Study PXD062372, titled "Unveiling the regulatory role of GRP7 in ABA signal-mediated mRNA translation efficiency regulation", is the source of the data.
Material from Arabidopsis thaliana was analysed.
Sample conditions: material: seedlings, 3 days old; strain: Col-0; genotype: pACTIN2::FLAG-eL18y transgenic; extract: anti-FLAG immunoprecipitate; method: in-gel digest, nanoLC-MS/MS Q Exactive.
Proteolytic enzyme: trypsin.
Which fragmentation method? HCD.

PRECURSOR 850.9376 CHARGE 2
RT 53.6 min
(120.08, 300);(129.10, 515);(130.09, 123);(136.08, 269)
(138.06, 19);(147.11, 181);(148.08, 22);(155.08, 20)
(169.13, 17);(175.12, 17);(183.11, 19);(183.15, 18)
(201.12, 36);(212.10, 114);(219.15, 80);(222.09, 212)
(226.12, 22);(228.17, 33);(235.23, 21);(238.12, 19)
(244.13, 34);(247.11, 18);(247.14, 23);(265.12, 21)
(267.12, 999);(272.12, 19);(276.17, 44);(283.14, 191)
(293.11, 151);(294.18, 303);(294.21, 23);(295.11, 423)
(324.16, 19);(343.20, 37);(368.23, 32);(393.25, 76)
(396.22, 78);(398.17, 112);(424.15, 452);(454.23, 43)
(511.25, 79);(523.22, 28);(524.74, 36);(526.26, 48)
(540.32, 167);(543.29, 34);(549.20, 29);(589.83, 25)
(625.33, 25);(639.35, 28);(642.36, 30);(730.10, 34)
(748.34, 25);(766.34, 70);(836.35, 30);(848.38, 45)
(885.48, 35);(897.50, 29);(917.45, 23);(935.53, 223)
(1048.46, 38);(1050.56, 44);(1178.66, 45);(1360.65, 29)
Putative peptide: MYEVKDPNAIFVFK (high)
Modifications: none
Calculated monoisotopic mass: 1699.8644 Da
Mass error: -2.2 ppm
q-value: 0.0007
Stretches of unproven order: M1-Y2, P7-A9
Peak identities: immonium F at 120.08; y1-H2O at 129.10; y1-NH3 at 130.09; immonium Y at 136.08; y1 at 147.11; internal PN at 212.10; internal FV-CO at 219.15; internal VK at 228.17; internal KD at 244.13; internal FV at 247.14; internal YE-CO at 265.12; a2 at 267.12; y2-H2O at 276.17; internal PNA at 283.14; internal YE at 293.11; y2 at 294.18; b2 at 295.11; internal VKD at 343.20; y3 at 393.25; internal PNAI at 396.22; internal DPNA at 398.17; b3 at 424.15; b4 at 523.22; b9^2+ at 524.74; y4 at 540.32; internal PNAIF at 543.29; y10^2+ at 589.83; internal PNAIFV at 642.36; b6-H2O at 748.34; b6 at 766.34; y8 at 935.53; b9 at 1048.46; y9 at 1050.56; y10 at 1178.66